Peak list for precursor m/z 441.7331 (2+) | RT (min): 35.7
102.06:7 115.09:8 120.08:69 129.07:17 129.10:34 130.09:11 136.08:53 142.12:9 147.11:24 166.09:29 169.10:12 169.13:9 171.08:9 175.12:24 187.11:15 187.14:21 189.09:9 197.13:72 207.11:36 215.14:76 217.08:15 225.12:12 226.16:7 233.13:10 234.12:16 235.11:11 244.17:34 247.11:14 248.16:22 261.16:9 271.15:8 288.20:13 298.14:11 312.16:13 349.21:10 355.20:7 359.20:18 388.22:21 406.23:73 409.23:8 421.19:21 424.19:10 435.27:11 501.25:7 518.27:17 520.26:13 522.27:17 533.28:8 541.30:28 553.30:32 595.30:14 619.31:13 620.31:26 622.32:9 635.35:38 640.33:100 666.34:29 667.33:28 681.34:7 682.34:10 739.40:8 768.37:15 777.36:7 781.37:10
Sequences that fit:
- EISFGTTK: 99%
Modifications: none
Molecular formula: C39H63N9O14
Calculated mass: 881.4494 Da
Mass error: +2.5 ppm
Explained intensity: 38%
Bond coverage: 6 of 7
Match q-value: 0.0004
Protein's organism: Cricetulus griseus
Stretches of unproven order: E1-I2
Peak assignments: {"640.33": "y(6)", "215.14": "a(2)", "406.23": "y(4)", "120.08": "F immonium", "129.10": "y(1)-H2O", "553.30": "y(5)", "147.11": "y(1)", "248.16": "y(2)", "388.22": "y(4)-H2O", "312.16": "b(3)-H2O", "225.12": "b(2)-H2O", "130.09": "y(1)-NH3", "349.21": "y(3)", "622.32": "y(6)-H2O", "102.06": "a(1)"}

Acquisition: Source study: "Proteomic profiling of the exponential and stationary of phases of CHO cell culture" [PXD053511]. Species: Cricetulus griseus. The sample: strain: CHO-K1GS (non-antibody producing); material: cell pellet; medium: CD FortiCHO with 4 mM L-glutamine; treatment: cycloheximide before harvest; dose: 100 µg/ml for 5 min; time: 96 h (exponential phase). The peptides result from digestion with trypsin. The measurements used Orbitrap Eclipse as the mass spectrometer and HCD for fragmentation.